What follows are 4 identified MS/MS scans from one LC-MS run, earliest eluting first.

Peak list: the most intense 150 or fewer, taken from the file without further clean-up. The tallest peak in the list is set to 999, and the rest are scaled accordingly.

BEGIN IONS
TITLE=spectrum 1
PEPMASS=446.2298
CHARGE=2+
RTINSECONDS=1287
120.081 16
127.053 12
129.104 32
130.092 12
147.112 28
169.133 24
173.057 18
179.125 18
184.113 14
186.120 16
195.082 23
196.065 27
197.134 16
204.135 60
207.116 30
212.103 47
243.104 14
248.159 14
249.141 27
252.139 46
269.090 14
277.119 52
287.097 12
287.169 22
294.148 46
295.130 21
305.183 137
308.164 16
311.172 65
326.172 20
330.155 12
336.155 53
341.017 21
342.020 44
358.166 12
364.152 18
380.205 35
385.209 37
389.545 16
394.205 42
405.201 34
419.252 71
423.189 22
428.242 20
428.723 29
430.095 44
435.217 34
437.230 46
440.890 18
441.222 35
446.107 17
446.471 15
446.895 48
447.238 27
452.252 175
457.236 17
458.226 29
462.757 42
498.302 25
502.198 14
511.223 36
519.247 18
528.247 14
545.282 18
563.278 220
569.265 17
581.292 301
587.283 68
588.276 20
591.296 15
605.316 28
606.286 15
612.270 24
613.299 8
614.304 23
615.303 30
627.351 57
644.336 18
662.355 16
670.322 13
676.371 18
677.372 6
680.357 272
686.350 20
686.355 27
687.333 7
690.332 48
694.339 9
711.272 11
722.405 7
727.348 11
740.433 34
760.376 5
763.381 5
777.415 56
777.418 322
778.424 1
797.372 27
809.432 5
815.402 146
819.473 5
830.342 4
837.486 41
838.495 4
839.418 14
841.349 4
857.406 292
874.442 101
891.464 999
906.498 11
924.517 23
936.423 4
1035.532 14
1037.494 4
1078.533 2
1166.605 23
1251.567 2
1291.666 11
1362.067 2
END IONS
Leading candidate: NPVEFTGK (0.99)
Elemental formula: C40H62N10O13; Cleavages seen: 7 of 7
Fragment ions:
- 120.081: immonium F
- 129.104: y(1)-H2O+
- 147.112: y(1)+
- 186.120: y(2)-H2O+
- 204.135: y(2)+
- 212.103: b(2)+
- 287.169: y(3)-H2O+
- 294.148: b(3)-NH3+
- 305.183: y(3)+
- 308.164: internal PVE-H2O
- 311.172: b(3)+
- 326.172: internal PVE
- 380.205: y(7)-H2O++
- 423.189: b(4)-NH3+
- 435.217: y(4)-NH3+
- 437.230: p-H2O++
- 452.252: y(4)+
- 563.278: y(5)-H2O+
- 569.265: b(5)-H2O+
- 581.292: y(5)+
- 587.283: b(5)+
- 662.355: y(6)-H2O+
- 670.322: b(6)-H2O+
- 680.357: y(6)+
- 727.348: b(7)-H2O+
- 760.376: y(7)-NH3+
- 777.415: y(7)+
- 778.424: y(7)+ iso1
- 891.464: p+
Likely also present: GDNQSPIELHTK [z=3] - b(2)+ 173.057, y(2)+ 248.159, b(3)+ 287.097, y(4)+ 498.302, y(5)+ 627.351, y(6)+ 740.433, y(7)+ 837.486, y(8)+ 924.517, y(10)+ 1166.605

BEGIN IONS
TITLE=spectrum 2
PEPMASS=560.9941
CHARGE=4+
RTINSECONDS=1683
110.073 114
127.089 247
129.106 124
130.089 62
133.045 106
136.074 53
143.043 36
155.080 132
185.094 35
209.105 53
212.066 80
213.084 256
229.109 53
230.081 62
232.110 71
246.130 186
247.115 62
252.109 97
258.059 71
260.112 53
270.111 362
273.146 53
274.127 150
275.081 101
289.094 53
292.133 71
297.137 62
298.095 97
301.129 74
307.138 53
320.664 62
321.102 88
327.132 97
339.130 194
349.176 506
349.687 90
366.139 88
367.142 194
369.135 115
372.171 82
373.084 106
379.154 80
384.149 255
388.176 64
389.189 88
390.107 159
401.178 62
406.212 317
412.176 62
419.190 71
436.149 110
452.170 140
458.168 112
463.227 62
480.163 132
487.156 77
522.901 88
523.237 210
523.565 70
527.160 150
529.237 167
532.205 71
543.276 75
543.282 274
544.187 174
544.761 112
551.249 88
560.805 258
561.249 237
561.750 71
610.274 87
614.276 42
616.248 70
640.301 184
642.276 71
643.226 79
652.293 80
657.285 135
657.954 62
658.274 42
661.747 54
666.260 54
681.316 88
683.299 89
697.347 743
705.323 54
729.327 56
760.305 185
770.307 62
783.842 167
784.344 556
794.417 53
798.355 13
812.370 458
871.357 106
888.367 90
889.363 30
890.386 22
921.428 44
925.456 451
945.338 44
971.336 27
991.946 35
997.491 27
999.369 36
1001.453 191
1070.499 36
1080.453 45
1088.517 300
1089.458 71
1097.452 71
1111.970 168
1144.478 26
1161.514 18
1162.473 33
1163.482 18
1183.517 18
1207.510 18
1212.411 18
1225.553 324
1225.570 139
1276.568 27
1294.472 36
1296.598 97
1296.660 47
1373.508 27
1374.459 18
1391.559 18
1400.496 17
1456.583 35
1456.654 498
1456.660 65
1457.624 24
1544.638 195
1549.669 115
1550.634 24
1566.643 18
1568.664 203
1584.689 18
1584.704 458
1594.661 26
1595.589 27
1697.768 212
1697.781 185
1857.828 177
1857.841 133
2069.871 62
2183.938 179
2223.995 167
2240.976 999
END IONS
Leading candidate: GPDNC(+57.02)IQC(+57.02)AHYIDGPHC(+57.02)VK (0.99)
Elemental formula: C93H141N29O30S3; Cleavages seen: 16 of 18
Fragment ions:
- 110.073: immonium H
- 127.089: a(2)+
- 130.089: y(1)-NH3+
- 133.045: immonium C(cam)
- 136.074: immonium Y
- 155.080: b(2)+
- 185.094: internal PD-CO
- 209.105: internal AH
- 213.084: internal PD
- 230.081: internal DN
- 270.111: b(3)+
- 275.081: internal NC(+57.02)
- 289.094: internal QC(+57.02)
- 298.095: internal HC(+57.02)
- 301.129: internal HY
- 320.664: y(5)++
- 327.132: internal PDN
- 349.176: y(6)++
- 366.139: b(4)-H2O+
- 369.135: internal C(+57.02)AH
- 372.171: internal AHY
- 384.149: b(4)+
- 389.189: y(3)-NH3+
- 390.107: internal DNC(+57.02)
- 406.212: y(3)+
- 452.170: internal GPHC(+57.02)
- 463.227: y(8)++
- 487.156: internal PDNC(+57.02)
- 527.160: b(5)-NH3+
- 529.237: internal HYID
- 543.276: y(4)+
- 544.187: b(5)+
- 544.761: y(9)++
- 657.285: b(6)+
- 657.954: y(16)+++
- 697.347: y(6)+
- 783.842: y(13)-H2O++
- 784.344: y(13)-NH3++
- 812.370: y(7)+
- 925.456: y(8)+
- 945.338: b(8)+
- 999.369: b(9)-NH3+
- 1070.499: y(9)-H2O+
- 1088.517: y(9)+
- 1225.570: y(10)+
- 1296.598: y(11)+
- 1456.654: y(12)+
- 1544.638: b(13)+
- 1584.704: y(13)+
- 1697.781: y(14)+
- 1857.828: y(15)+
- 2069.871: y(17)-NH3+
- 2183.938: y(18)+
- 2240.976: p+

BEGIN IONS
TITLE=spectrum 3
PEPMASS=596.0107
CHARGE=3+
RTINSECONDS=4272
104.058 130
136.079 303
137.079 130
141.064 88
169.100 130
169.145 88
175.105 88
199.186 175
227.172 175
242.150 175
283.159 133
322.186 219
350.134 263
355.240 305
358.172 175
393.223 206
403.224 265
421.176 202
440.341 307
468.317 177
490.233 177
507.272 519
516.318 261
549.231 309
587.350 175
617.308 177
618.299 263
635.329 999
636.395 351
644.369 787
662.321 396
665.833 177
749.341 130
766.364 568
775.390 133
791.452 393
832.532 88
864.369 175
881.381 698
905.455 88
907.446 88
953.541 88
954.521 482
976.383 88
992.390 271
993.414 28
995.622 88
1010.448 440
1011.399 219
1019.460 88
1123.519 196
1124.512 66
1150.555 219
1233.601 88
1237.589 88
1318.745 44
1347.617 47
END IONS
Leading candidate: LLAGIPAPVYFGALIDR (0.99)
Elemental formula: C86H136N20O21; Cleavages seen: 10 of 16
Fragment ions:
- 136.079: immonium Y
- 199.186: a(2)+
- 227.172: b(2)+
- 242.150: internal LAG
- 355.240: b(4)+
- 403.224: y(3)+
- 468.317: b(5)+
- 516.318: y(4)+
- 587.350: y(5)+
- 635.329: internal PVYFGA
- 636.395: b(7)+
- 644.369: y(6)+
- 791.452: y(7)+
- 832.532: b(9)+
- 954.521: y(8)+
- 995.622: b(10)+
- 1318.745: y(12)+

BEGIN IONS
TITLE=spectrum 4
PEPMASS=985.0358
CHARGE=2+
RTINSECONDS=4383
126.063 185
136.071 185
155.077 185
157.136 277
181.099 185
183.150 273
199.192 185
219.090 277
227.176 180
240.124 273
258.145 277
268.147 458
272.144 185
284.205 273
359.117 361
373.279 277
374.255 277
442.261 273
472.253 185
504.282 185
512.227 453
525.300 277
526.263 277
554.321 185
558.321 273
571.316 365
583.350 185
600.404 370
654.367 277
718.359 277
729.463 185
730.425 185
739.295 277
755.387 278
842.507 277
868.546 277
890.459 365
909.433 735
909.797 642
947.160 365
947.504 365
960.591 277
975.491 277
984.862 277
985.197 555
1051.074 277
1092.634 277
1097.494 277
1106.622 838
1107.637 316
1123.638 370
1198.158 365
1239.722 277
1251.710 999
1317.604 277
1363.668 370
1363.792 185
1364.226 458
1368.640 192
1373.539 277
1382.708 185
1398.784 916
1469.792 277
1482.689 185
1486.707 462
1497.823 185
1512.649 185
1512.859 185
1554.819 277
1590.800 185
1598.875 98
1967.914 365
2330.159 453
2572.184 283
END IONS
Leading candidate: ALETGVFGAYFNVLINLK (0.90)
Elemental formula: C94H145N21O25; Cleavages seen: 8 of 17
Fragment ions:
- 157.136: a(2)+
- 258.145: internal TGV
- 374.255: y(3)+
- 472.253: b(5)+
- 571.316: b(6)+
- 600.404: y(5)+
- 718.359: b(7)+
- 960.591: y(8)+
- 1106.622: y(9)-NH3+
- 1107.637: y(9)-NH3+ iso1
- 1123.638: y(9)+
- 1251.710: y(11)+
- 1398.784: y(12)+
- 1497.823: y(13)+
- 1554.819: y(14)+

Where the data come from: The proteins underwent trypsin digestion.